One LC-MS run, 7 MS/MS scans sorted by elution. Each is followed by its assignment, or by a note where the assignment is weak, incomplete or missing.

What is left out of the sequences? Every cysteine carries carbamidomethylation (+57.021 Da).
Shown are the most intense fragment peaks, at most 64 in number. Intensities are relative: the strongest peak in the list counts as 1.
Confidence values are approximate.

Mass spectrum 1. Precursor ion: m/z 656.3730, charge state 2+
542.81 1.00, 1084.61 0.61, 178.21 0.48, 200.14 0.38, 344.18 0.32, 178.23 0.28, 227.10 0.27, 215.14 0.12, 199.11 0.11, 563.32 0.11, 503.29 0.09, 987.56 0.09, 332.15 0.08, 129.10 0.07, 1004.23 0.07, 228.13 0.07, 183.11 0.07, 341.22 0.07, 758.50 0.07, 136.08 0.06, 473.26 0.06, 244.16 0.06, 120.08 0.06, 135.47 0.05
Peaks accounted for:
542.81: y9++
1084.61: y9
200.14: a2
227.10: int. PE
199.11: int. PE-CO
503.29: y5
987.56: y8
228.13: b2
Sequence: NLPELK(gg)TAVGR, probability 90%
PTMs: a diglycine remnant of ubiquitin on K6; Molecular formula: C56H98N18O18; Error: +0.6 ppm; Precursor neutral mass: 1310.731 Da

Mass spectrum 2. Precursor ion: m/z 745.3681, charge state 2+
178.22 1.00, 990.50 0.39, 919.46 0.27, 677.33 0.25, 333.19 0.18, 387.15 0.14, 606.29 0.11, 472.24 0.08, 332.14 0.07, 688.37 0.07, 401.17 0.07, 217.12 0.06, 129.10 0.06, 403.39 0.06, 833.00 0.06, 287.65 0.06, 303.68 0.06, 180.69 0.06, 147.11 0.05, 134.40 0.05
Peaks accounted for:
990.50: y8
919.46: y7
677.33: y6
333.19: y2
387.15: b4
606.29: y5
401.17: int. GDDI
129.10: a2
147.11: y1
Sequence: VGDDIAK(gg)ATGDWK, probability 99%
PTMs: a diglycine remnant of ubiquitin on K7; Molecular formula: C64H100N18O23; Error: +0.5 ppm; Precursor neutral mass: 1488.722 Da

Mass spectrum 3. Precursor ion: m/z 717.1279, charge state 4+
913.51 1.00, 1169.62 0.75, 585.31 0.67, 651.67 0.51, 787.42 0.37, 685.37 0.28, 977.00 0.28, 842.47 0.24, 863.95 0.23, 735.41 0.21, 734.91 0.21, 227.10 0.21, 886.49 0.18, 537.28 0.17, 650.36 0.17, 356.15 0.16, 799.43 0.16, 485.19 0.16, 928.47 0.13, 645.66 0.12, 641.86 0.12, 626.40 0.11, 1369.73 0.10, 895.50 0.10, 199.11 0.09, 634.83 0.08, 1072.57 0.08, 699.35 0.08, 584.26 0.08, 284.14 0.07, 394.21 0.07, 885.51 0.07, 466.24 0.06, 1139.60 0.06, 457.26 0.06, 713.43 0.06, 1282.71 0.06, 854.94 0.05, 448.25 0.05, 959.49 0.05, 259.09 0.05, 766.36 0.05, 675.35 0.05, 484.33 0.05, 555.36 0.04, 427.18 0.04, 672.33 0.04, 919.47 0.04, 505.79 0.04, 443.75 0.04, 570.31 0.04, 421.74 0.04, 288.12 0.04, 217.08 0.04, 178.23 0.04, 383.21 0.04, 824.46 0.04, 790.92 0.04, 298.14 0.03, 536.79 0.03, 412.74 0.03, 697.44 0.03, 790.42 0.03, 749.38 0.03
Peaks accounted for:
913.51: b8
1169.62: y9
585.31: y9++
651.67: y16+++
787.42: y6
685.37: y11++
977.00: y16++
842.47: b7
863.95: y14++
735.41: y12++ isotope
734.91: y12++
227.10: int. PE
886.49: y7
537.28: y4
650.36: y5
356.15: int. PEE
799.43: y13++
485.19: int. PEEE
928.47: y15++
641.86: y10++
626.40: b5
1369.73: y11
895.50: b8-H2O
199.11: int. PE-CO
634.83: b11++
1072.57: y8
699.35: b12++
584.26: int. PEEEV
284.14: int. PW
394.21: y6++
885.51: a8
466.24: y3
1139.60: b10
457.26: b8++
713.43: b6
1282.71: y10
854.94: y14-H2O++
448.25: b8-H2O++
259.09: int. EE
675.35: y17+++
484.33: b3
555.36: b4
427.18: int. EAPE
919.47: y15-H2O++
505.79: b9++
443.75: y7++
570.31: b10++
421.74: b7++
288.12: int. ASE
217.08: int. SE
383.21: int. PWV
824.46: b7-H2O
790.92: y13-H2O++ isotope
298.14: int. EAP
536.79: y8++
412.74: b7-H2O++
790.42: y13-H2O++
Sequence: KLK(gg)AASEAPEEEVSLPWVHLAYQR, probability 75%; alternatively K(gg)LKAASEAPEEEVSLPWVHLAYQR, probability 20%
The doubt is over which residue is modified.
Precursor neutral mass: 2864.482 Da

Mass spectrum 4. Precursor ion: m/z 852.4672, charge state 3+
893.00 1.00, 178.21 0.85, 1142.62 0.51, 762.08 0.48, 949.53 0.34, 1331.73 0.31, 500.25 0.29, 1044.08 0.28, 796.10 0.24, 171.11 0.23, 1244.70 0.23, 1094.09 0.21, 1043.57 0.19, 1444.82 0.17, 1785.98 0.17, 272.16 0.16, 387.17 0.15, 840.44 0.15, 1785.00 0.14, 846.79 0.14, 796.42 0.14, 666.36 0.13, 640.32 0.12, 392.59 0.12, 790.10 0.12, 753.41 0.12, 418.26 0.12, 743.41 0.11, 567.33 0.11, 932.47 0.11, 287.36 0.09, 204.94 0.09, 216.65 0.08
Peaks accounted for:
893.00: y17++
1142.62: y22++
762.08: y22+++
949.53: y18++
1331.73: y12
500.25: int. PTGML
1044.08: y20++ isotope
171.11: b2
1244.70: y11
1094.09: y21++
1043.57: y20++
1444.82: y13
272.16: b3
387.17: int. PTGM
1785.00: y17
846.79: precursor-NH3+++
666.36: y12++
640.32: b7-H2O
753.41: b8-H2O
418.26: y4
Sequence: GLTPTGMLPSGVLSGGK(gg)QTLQSAIK, probability 75%; alternatively GLTPTGMLPSGVLSGGKQTLQSAIK(gg), probability 15%
The doubt is over which residue is modified.
Precursor neutral mass: 2554.380 Da

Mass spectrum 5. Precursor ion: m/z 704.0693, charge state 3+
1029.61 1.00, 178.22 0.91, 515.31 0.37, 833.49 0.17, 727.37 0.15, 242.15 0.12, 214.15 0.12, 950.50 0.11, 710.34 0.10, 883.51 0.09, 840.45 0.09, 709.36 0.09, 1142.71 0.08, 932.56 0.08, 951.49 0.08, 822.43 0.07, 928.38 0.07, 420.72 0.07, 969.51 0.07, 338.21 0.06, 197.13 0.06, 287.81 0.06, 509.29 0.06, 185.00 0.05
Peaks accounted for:
1029.61: y8
515.31: y8++
833.49: y6
727.37: b6
242.15: b2
214.15: a2
950.50: b8-H2O
710.34: b6-NH3
840.45: b7
709.36: b6-H2O
1142.71: y9
932.56: y7
951.49: b8-NH3
822.43: b7-H2O
338.21: b3-NH3
197.13: int. PV
Sequence: QILENELQIPVSK(gg)MLLK, probability 90%
PTMs: a diglycine remnant of ubiquitin on K13; Molecular formula: C94H164N24O28S; Error: -0.3 ppm; Precursor neutral mass: 2109.186 Da

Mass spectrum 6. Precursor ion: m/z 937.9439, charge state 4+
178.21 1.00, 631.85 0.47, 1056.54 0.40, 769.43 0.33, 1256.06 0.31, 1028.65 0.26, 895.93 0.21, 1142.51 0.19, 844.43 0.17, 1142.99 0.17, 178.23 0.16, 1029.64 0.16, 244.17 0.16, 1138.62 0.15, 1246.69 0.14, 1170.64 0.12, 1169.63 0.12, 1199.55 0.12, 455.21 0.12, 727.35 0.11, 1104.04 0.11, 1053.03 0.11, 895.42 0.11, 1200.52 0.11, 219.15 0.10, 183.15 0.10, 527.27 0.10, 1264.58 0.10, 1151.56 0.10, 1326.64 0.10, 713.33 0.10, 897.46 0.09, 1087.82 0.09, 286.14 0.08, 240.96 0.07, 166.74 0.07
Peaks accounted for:
1056.54: y8
769.43: y5
844.43: b8
244.17: y2
1170.64: y9 isotope
1169.63: y9
455.21: int. PLDE
895.42: y14++
1151.56: b11-H2O
713.33: b7-H2O
Sequence: ICDVGVSLPLDENMTVTDPEACYIGTEPWK(gg)PK, probability 60%; alternatively something else, probability 40%
Precursor neutral mass: 3747.746 Da

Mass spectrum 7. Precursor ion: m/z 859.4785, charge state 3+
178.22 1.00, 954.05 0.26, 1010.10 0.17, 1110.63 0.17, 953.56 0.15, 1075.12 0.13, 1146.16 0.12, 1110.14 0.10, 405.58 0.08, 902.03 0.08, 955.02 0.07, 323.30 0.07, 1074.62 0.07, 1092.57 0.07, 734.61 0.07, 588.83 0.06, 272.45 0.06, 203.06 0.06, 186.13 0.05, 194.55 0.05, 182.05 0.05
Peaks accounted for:
954.05: y16++ isotope
1010.10: y17++
1110.63: y19++ isotope
953.56: y16++
1075.12: y18++ isotope
1110.14: y19++
1074.62: y18++
Sequence: TGQAAELGGLLK(gg)YVRPFLNSISK, probability 50%; alternatively TGQAAELGGLLKYVRPFLNSISK(gg), probability 10%; alternatively something else, probability 40%
The doubt is over which residue is modified.
Precursor neutral mass: 2575.414 Da

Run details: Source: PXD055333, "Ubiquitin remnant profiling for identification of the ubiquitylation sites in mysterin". The specimen is from Homo sapiens. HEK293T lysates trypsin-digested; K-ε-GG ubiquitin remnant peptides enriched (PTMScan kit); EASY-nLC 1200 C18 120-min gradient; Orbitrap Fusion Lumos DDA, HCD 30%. Sample details: strain: HEK293T; material: cells; genotype: mysterin wild type overexpression; extract: K-ε-GG ubiquitin remnant peptide enrichment. The proteins were cleaved with trypsin. Instrument used: Orbitrap Fusion Lumos. Fragmentation used: HCD.